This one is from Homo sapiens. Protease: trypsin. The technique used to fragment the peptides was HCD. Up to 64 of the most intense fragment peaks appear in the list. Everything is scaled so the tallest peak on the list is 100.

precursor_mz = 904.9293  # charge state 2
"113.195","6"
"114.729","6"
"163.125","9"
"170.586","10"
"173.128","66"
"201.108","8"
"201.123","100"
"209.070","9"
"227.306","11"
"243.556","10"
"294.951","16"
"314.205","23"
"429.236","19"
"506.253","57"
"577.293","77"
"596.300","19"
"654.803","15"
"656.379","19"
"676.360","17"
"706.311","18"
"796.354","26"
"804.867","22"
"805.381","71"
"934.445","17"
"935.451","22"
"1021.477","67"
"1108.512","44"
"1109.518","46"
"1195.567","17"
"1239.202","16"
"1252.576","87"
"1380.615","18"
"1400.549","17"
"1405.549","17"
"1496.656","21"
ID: SLLN[+0.9840]QGSSSEEVAGSSQK
Probability: 0.98
Formula: C72H121N21O33 | Theoretical neutral mass: 1807.8436 Da | Precursor error: +0.3 ppm | Explained intensity: 69% | Bond coverage: 10 of 17 | Protein match: Trafficking kinesin-binding protein 2 (TRAK2, O60296) | Location: 453-470 | Observed mass: 1807.844 Da | Order not fixed by the main ion series: S1-L2, G6-S7, G14-K18
Annotation:
201.123  b2
1252.576  y13
577.293  y6
1021.477  y10
173.128  a2
506.253  y5
1109.518  y11 13C
1108.512  y11
796.354  y16-NH3++
314.205  b3
804.867  y16++
596.300  b6-H2O
429.236  b4
1380.615  y14
676.360  y7
934.445  y9